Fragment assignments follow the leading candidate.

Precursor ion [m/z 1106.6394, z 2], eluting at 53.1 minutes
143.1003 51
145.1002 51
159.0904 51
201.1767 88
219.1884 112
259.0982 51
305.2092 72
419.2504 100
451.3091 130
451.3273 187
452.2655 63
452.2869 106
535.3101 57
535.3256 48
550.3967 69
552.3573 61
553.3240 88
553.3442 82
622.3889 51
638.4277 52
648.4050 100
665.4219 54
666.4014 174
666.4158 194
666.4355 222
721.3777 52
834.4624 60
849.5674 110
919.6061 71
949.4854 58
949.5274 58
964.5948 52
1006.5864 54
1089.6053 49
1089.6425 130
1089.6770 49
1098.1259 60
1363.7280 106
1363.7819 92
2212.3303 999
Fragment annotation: [(159.0904, "imm W"), (419.2504, "b1"), (550.3967, "y2"), (721.3777, "b4"), (834.4624, "b5"), (949.4854, "b6"), (964.5948, "y5"), (1098.1259, "p-NH3^2+")]
Proposed peptide: [iTRAQ8plex]-NSTNIDSVIDWLVK[iTRAQ8plex] [90%]
Formula: C85[13C]14H162N24[15N]2O30 | Theoretical neutral mass: 2211.2361 Da | Precursor mass error: +12.7 ppm | Explained intensity: 12% | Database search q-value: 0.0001 | Measured neutral mass: 2211.264 Da | Order taken from the database: S2-N4, S7-I9, D10-L12, V13-K14

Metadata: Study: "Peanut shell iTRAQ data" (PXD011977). The sample under study is from Arachis hypogaea. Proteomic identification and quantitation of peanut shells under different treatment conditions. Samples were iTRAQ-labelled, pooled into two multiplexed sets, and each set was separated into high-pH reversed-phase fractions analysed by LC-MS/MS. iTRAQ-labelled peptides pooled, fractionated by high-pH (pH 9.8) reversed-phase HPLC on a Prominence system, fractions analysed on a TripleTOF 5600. Protein digestion was performed with trypsin. For these measurements the instrument was TripleTOF 5600.